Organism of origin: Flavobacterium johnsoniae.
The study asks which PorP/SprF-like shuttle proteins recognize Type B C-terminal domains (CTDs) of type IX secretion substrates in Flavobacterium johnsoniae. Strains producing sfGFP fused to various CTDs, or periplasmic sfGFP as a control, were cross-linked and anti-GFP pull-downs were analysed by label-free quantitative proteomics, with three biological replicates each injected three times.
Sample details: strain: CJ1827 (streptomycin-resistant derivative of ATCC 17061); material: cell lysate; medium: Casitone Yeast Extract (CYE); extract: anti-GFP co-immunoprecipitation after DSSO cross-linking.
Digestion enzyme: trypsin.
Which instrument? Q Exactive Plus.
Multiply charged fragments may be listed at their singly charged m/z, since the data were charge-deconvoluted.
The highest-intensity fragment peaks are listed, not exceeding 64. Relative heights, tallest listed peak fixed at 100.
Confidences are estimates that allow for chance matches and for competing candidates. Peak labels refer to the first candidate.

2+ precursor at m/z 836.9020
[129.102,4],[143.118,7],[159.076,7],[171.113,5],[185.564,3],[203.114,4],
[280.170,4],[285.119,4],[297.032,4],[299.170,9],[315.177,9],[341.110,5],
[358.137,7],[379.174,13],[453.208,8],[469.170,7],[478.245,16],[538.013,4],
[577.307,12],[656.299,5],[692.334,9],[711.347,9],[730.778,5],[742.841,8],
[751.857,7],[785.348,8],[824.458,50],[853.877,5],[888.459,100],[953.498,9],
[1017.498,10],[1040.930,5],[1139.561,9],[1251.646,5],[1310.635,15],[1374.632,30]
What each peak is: [(379.174, "y3"), (478.245, "y4"), (577.307, "y5"), (692.334, "y6"), (888.459, "y8"), (1017.498, "y9"), (1374.632, "y12"), (751.857, "y13(2+)"), (171.113, "b2"), (299.170, "b3"), (656.299, "b6"), (785.348, "b7"), (315.177, "y3-64"), (824.458, "y8-64"), (953.498, "y9-64"), (1139.561, "y10-64"), (1310.635, "y12-64"), (742.841, "y13-18(2+)"), (453.208, "b5-17"), (143.118, "a2"), (358.137, "internal-GNE[+57.0215]")]
Sequence: VAQGNE[+57.0215]EPVDVVGM[+15.9949]R
Probability correct: 0.75
Close rivals: something unlisted, 0.25